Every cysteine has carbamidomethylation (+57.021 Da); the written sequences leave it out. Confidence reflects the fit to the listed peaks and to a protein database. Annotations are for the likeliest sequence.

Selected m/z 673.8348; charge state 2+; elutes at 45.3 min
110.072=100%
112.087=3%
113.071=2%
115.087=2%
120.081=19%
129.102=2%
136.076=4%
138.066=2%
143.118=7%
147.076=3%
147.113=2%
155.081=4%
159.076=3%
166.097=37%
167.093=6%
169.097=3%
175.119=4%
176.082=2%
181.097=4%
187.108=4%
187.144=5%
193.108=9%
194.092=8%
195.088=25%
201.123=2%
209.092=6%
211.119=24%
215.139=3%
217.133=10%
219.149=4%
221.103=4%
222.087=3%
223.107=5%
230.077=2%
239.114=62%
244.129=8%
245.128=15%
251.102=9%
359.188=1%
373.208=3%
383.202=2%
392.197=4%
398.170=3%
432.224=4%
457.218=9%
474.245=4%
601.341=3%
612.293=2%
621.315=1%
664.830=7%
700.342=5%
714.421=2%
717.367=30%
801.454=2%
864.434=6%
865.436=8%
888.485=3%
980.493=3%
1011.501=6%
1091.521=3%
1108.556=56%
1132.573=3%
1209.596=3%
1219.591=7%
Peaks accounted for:
147.076,y1
244.129,y2
717.367,y6
359.188,y6++
864.434,y7
1011.501,y8
1108.556,y9
1209.596,y10
239.114,b2
383.202,y3-NH3
700.342,y6-NH3
1091.521,y9-NH3
221.103,b2-H2O
612.293,b5-H2O
211.119,a2
664.830,precursor-H2O++
155.081,int(PG)
217.133,int(PF-CO)
245.128,int(PF)
392.197,int(PFF)
474.245,int(PGYR)
110.072,immonium H
112.087,immonium R-NH3
120.081,immonium F
136.076,immonium Y
Candidates:
* HTPFFPGYRPQ (confidence 0.99)
Mods: none
Formula: C65H87N17O15
Theoretical neutral mass: 1345.6568 Da
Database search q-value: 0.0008

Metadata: The sample is from Synechococcus elongatus PCC 7942 = FACHB-805. The sample: strain: PCC 7942; material: isolated thylakoid membranes; genotype: wild type; medium: BG11; treatment: growth light (40 µmol photons m-2 s-1); time: 14 days. Proteins were cut into peptides with trypsin. Recorded on Q Exactive.